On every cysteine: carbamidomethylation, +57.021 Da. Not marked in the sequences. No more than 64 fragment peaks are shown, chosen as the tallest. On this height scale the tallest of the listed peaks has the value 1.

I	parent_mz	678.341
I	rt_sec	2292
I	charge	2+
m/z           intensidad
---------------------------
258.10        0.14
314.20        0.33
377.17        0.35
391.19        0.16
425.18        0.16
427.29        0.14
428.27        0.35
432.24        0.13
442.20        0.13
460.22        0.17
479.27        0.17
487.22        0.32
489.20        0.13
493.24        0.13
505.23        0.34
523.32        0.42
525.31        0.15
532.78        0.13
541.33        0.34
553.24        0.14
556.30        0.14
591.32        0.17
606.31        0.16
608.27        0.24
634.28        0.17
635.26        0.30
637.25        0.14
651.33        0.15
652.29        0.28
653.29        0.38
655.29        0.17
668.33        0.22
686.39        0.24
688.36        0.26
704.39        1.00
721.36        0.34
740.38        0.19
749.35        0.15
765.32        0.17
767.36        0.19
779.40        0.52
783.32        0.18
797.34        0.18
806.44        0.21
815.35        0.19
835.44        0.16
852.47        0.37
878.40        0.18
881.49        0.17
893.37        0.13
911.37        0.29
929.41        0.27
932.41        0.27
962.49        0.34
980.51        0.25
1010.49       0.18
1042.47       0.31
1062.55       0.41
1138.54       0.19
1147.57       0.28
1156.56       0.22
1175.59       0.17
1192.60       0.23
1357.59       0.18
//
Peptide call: SILLNYFQTEQ (very high)
Formula: C62H94N14O20
Matched intensity: 47%
Bonds covered: 6 of 10
From protein: 40S ribosomal protein S12 (PDIGIT_LOCUS6139, A0A9W4UF03)
Location: 139-149
Protein's organism: Periconia digitata
Ion assignments: {"258.10": "y2-H2O", "314.20": "b3", "377.17": "y3", "425.18": "internal-NYF", "427.29": "b4", "487.22": "y4-H2O", "505.23": "y4", "523.32": "b5-H2O", "541.33": "b5", "553.24": "internal-NYFQ", "634.28": "y5-H2O", "635.26": "y5-NH3", "652.29": "y5", "686.39": "b6-H2O", "704.39": "b6", "797.34": "y6-H2O", "815.35": "y6", "911.37": "y7-H2O", "929.41": "y7", "962.49": "b8-NH3", "1042.47": "y8", "1062.55": "b9-H2O", "1138.54": "y9-NH3", "1192.60": "b10-NH3"}

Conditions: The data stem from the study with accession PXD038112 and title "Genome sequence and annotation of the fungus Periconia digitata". Taxonomy: Periconia digitata. Proteins were cut into peptides with trypsin. Which instrument? timsTOF Pro.